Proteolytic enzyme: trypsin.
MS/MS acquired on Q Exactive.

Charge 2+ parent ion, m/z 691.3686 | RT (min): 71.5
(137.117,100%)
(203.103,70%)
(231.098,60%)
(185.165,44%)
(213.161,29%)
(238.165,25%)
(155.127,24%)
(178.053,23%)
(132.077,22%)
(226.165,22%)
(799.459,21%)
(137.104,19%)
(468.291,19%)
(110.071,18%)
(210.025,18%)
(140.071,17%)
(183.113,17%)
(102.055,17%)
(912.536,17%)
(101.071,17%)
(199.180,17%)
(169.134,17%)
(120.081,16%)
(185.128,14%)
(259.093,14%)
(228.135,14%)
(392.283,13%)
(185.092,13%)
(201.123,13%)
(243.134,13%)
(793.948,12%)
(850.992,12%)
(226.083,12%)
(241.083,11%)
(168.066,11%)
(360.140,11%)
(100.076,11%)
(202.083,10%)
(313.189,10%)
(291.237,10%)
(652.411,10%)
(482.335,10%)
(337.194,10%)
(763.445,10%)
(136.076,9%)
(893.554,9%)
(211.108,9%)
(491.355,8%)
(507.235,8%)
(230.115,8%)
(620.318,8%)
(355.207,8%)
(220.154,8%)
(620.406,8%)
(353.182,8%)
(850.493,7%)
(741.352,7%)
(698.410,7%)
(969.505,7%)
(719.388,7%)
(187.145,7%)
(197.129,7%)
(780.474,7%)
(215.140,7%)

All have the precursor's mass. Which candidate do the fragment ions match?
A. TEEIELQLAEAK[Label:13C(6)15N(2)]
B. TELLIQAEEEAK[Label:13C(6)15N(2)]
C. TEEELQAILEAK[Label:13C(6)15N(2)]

C, TEEELQAILEAK[Label:13C(6)15N(2)]. b and y ions matched in the spectrum: 6 for A, 5 for B and 9 for C.

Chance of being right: 99%
Peak identities: imm Q at 101.071; imm E at 102.055; y1-H2O at 137.117; y1 at 155.127; a2 at 203.103; y2 at 226.165; b2 at 231.098; internal LQA at 313.189; y3-H2O at 337.194; y3 at 355.207; b3 at 360.140; y4 at 468.291; y6 at 652.411; y7-NH3 at 763.445; y7 at 780.474; y8 at 893.554